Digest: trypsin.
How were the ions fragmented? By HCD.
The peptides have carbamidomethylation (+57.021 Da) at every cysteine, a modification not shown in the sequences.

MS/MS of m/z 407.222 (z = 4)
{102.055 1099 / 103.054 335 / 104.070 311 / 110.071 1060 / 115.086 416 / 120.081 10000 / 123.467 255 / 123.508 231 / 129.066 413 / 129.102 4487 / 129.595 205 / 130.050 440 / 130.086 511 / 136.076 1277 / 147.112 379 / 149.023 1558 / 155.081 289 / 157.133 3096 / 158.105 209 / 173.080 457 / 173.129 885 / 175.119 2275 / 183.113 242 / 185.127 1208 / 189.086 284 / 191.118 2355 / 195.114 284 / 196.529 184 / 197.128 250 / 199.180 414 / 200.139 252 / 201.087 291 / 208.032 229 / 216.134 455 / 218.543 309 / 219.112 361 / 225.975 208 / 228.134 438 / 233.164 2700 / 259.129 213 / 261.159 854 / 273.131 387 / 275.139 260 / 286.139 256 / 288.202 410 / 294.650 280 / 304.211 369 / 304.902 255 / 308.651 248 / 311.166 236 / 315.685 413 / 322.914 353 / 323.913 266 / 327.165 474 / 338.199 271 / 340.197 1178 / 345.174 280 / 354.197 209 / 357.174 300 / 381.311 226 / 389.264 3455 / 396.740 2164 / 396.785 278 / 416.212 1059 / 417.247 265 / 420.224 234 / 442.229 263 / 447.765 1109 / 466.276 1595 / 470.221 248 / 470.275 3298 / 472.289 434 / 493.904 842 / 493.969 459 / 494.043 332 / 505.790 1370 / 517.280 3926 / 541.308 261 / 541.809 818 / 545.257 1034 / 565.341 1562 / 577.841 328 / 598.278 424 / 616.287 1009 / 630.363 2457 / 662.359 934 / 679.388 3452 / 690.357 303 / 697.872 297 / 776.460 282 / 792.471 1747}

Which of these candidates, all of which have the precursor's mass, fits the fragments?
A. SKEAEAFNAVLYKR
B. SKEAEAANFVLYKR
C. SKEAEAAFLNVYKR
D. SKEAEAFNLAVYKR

(C)
How many b and y ions does each candidate match? 11 for A, 12 for B, 17 for C and 12 for D.

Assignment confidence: very high, 99%
Interpreted peaks:
y1	175.119
y3	466.276
y4	565.341
y5	679.388
y5^2	340.197
y6	792.471
y6^2	396.740
y7^2	470.275
y8^2	505.790
y9^2	541.308
b2	216.134
b3	345.174
b4	416.212
b5	545.257
b5^2	273.131
b6	616.287
b6^2	308.651
y5-17	662.359
b3-18	327.165
b6-18	598.278
int. AF-28	191.118
int. LN-28	200.139
int. EA	201.087
int. AF	219.112
int. LN	228.134
int. FL-28	233.164
int. FL	261.159
Imm-E	102.055
Imm-F	120.081
Imm-Y	136.076